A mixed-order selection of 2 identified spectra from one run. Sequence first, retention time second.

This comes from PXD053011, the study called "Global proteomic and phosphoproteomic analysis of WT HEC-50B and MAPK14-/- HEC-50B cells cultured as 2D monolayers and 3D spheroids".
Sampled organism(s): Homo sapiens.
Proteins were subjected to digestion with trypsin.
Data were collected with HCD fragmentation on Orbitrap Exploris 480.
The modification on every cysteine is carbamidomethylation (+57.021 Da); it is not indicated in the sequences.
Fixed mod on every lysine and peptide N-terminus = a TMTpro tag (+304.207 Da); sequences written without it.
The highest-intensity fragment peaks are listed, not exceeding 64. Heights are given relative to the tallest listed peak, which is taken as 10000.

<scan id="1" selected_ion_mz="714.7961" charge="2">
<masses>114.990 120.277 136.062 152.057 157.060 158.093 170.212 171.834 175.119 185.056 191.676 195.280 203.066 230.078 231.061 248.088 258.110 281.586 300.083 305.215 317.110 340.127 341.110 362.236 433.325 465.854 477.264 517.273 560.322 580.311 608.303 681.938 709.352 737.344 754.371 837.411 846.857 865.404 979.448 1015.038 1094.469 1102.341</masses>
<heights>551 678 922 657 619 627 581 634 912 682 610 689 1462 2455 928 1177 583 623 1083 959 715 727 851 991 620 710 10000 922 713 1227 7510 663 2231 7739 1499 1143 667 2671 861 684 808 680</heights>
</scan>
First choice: GDMEQNDSDN (prob. 99%)
Fragment matches:
y2: 248.09
b1: 362.24
b2: 477.26
b3: 608.30
b4: 737.34
b5: 865.40
b6: 979.45
b7: 1094.47
y2-H2O: 230.08
y2-NH3: 231.06
y3-H2O: 317.11
a3: 580.31
a4: 709.35
a5: 837.41
DS-H2O internal: 185.06
DS internal: 203.07
EQ internal: 258.11
intact tag: 305.22
Recorded at 23.1 min

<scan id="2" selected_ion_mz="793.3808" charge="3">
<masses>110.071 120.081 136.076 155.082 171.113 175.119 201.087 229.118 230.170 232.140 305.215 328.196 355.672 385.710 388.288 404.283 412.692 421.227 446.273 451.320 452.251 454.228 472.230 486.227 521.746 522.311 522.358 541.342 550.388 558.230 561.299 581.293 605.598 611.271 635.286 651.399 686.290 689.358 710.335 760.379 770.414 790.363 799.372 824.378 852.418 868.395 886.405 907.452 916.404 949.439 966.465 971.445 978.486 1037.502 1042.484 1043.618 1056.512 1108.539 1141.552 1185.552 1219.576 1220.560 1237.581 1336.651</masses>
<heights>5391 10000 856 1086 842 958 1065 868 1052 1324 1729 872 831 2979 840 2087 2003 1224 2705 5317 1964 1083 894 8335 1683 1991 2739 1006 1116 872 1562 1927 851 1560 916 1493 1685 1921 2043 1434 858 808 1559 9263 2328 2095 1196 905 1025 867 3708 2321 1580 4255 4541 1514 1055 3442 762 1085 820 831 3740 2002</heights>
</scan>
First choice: M(+15.99)EENFAVEAANYQDTIGR (prob. 99%)
Fragment matches:
y1: 175.12
y2: 232.14
y4: 446.27
y5: 561.30
y6: 689.36
y7: 852.42
y8: 966.47
y9: 1037.50
y10: 1108.54
y11: 1237.58
y12: 1336.65
b1: 452.25
b2: 581.29
b3: 710.34
b4: 824.38
b5: 971.45
b6: 1042.48
b7: 1141.55
y3-NH3: 328.20
y8-NH3: 949.44
y11-H2O: 1219.58
y11-NH3: 1220.56
b4-CH4SO: 760.38
b5-CH4SO: 907.45
b6-CH4SO: 978.49
AV internal: 171.11
EA internal: 201.09
VE internal: 229.12
immonium F: 120.08
immonium Y: 136.08
intact tag: 305.22
Recorded at 57.9 min